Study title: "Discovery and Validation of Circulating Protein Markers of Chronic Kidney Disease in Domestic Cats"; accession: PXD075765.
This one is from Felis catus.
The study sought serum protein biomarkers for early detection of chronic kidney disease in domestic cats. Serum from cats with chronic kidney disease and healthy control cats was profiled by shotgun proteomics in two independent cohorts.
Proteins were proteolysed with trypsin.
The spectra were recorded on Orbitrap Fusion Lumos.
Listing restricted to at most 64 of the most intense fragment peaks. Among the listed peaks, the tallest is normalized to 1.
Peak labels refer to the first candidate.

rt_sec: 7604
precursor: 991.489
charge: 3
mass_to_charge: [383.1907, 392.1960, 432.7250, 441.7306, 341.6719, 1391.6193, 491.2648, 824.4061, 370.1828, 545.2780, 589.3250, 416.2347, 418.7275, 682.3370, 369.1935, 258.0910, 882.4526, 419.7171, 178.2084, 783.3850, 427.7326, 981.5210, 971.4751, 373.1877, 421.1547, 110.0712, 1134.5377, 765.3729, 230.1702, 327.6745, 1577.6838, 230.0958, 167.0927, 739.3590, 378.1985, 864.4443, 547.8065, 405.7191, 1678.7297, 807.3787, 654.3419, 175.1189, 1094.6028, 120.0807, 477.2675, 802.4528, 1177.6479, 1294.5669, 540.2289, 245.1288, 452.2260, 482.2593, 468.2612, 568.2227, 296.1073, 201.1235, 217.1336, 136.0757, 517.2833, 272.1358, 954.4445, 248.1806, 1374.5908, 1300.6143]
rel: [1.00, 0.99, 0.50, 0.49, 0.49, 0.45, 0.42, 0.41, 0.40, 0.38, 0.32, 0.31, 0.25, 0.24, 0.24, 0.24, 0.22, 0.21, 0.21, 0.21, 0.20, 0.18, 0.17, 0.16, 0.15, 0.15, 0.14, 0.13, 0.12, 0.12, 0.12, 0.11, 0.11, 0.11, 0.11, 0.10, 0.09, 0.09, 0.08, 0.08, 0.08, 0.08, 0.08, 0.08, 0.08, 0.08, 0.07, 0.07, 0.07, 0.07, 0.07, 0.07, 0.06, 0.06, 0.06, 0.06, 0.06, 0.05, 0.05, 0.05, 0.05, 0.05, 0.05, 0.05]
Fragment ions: 175.1189 (y1+ +R), 452.2260 (y3+ +YN), 824.4061 (y6+ +PFQ), 971.4751 (y7+ +F), 1134.5377 (y8+ +Y), 1294.5669 (y9+ +C(cam)), 1391.6193 (y10+ +P), 1577.6838 (y12+ +GE), 1678.7297 (y13+ +T), 416.2347 (b2+ +(tmt)-AD), 545.2780 (b3+ +E), 682.3370 (b4+ +H), 341.6719 (b4++), 783.3850 (b5+ +T), 392.1960 (b5++), 882.4526 (b6+ +V), 441.7306 (b6++), 981.5210 (b7+ +V), 491.2648 (b7++), 1094.6028 (b8+ +L), 547.8065 (b8++), 272.1358 (y2-NH3+), 807.3787 (y6-NH3+), 954.4445 (y7-NH3+), 1374.5908 (y10-NH3+), 765.3729 (b5-H2O+), 383.1907 (b5-H2O++), 864.4443 (b6-H2O+), 432.7250 (b6-H2O++), 482.2593 (b7-H2O++), 1177.6479 (b9-H2O+), 589.3250 (b9-H2O++), 517.2833 (a3+), 654.3419 (a4+), 201.1235 (internal-TV), 217.1336 (internal-FP-CO), 230.0958 (internal-PC(cam)-CO), 245.1288 (internal-FP), 258.0910 (internal-PC(cam)), 373.1877 (internal-PFQ), 421.1547 (internal-PC(cam)Y), 568.2227 (internal-PC(cam)YF), 110.0712 (Imm-H), 120.0807 (Imm-F), 136.0757 (Imm-Y), 230.1702 (whole tag)
Match: (tmt)-ADEHTVVLTVTGEPC(cam)YFPFQYNR (secure)
Chemical formula: C132[13C]4H199N32[15N]O40S; Intensity explained: 79%; Bonds covered: 16 of 22; Neutral mass: 2971.445 Da; Residues whose order the peaks leave open: A1-D2, T9-V10, G12-E13, P18-Q20, Y21-N22